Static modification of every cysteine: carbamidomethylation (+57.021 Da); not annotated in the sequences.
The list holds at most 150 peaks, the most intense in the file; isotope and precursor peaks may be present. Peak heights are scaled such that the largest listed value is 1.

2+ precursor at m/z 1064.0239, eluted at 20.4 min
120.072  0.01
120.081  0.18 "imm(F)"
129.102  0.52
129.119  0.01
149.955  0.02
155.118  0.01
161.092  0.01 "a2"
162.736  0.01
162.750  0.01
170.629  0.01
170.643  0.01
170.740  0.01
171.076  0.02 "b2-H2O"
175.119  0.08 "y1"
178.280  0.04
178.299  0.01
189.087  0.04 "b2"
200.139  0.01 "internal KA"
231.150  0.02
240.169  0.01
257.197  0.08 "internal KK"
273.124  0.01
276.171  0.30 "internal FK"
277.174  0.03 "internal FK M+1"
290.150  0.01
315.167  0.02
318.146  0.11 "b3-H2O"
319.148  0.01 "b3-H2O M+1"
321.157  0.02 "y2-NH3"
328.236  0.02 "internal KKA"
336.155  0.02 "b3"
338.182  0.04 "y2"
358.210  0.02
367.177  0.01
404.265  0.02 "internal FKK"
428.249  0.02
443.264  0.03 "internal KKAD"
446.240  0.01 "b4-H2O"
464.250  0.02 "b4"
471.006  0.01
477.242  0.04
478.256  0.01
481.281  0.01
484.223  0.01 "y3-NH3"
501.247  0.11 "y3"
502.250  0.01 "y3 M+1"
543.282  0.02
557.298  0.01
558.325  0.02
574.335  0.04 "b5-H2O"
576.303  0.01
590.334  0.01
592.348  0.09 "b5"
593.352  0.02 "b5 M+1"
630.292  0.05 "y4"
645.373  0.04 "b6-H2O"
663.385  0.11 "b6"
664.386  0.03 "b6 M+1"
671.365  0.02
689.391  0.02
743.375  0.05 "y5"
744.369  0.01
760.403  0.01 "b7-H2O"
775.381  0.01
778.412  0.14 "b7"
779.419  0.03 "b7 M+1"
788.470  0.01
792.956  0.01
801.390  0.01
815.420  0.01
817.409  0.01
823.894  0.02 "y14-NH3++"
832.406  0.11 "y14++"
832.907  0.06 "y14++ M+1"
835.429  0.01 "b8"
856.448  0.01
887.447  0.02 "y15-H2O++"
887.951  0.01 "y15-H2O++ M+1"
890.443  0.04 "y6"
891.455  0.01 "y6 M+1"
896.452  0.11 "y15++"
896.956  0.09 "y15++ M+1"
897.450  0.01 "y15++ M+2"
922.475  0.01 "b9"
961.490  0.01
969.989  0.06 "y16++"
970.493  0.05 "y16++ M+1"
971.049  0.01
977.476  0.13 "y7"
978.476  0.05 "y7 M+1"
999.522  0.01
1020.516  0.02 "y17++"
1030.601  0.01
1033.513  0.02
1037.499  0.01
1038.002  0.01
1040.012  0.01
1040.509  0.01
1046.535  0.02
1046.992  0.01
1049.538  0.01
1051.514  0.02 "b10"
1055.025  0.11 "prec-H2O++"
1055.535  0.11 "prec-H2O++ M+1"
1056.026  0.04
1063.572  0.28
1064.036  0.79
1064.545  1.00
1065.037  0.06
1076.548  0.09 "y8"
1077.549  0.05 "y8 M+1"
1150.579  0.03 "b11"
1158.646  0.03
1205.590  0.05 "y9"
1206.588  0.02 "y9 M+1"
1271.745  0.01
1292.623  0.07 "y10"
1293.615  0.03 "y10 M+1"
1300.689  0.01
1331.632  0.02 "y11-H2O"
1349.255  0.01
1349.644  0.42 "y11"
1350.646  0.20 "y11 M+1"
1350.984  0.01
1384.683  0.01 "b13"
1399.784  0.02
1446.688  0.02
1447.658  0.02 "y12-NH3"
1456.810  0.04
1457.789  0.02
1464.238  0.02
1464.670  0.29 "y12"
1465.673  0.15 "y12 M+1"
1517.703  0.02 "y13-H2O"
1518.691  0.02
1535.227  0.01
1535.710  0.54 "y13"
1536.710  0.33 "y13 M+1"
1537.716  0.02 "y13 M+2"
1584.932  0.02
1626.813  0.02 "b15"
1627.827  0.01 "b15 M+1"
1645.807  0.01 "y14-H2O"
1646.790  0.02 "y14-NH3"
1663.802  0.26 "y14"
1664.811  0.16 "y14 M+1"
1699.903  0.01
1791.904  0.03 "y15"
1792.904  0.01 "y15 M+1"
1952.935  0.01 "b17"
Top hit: STFKKADGSEVSFLEYYR
ID confidence: very high, 99%
Not ruled out: none close
Calculated mass: 2126.0320 Da; Mass error: +0.6 ppm; Explained intensity: 61%; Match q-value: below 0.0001; Source protein: Piwi-like protein 1 (Piwil1, Q9JMB7); Position in protein: 331-348; Species: Mus musculus; Precursor neutral mass: 2126.033 Da; Residues the ladder does not order: none
Likely interfering peptide: DAKLDKGQIQEIVLVGGSTR [z=2] - 315.167 = b3, 428.249 = b4, 477.242 = y5, 543.282 = b5, 788.470 = y8, 1158.646 = y11, 1271.745 = y12, 1456.810 = y14

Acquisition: The sample under study is from Mus musculus. Peptides were produced with trypsin as the protease. Precursors were fragmented using HCD; instrument: LTQ Orbitrap Elite.